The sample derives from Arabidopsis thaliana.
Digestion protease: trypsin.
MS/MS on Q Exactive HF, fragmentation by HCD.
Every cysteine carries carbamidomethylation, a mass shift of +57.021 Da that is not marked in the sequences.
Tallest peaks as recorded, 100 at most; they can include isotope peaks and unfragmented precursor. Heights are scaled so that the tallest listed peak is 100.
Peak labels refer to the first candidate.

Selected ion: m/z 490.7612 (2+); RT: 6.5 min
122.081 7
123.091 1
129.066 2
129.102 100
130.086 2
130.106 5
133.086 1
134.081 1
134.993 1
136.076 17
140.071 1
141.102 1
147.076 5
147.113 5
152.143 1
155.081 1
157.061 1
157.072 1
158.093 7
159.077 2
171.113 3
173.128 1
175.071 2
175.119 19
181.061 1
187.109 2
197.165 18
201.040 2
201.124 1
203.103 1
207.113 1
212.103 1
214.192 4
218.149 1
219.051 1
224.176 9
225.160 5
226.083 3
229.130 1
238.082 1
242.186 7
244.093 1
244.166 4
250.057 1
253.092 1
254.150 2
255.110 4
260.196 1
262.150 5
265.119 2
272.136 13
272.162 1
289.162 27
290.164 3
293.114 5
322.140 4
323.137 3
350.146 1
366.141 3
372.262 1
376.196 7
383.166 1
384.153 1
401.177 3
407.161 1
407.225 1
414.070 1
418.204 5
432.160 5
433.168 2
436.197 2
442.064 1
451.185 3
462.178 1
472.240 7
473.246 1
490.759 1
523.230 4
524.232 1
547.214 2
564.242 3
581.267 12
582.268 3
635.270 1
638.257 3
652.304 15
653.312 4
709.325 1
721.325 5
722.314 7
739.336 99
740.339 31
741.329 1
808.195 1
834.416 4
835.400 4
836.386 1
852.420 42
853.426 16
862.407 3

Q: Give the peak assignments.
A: 136.076 Y immonium, 158.093 y1-NH3, 159.077 int SA, 173.128 int LS-CO, 175.119 y1, 201.124 int LS, 214.192 a2, 224.176 b2-H2O, 225.160 b2-NH3, 226.083 int EN-H2O, 242.186 b2, 244.093 int EN, 254.150 int LSA-H2O, 265.119 int YE-CO, 272.136 y2-NH3, 272.162 int LSA, 289.162 y2, 290.164 y2 iso1, 293.114 int YE, 322.140 int SAY, 401.177 y3-NH3, 418.204 y3, 451.185 int SAYE, 490.759 parent^2+, 564.242 y4-NH3, 581.267 y4, 582.268 y4 iso1, 652.304 y5, 653.312 y5 iso1, 721.325 y6-H2O, 722.314 y6-NH3, 739.336 y6, 740.339 y6 iso1, 834.416 y7-H2O, 835.400 y7-NH3, 852.420 y7, 853.426 y7 iso1

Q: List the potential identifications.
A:
1. KLSAYENR (confident, 99%)

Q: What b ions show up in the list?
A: b2.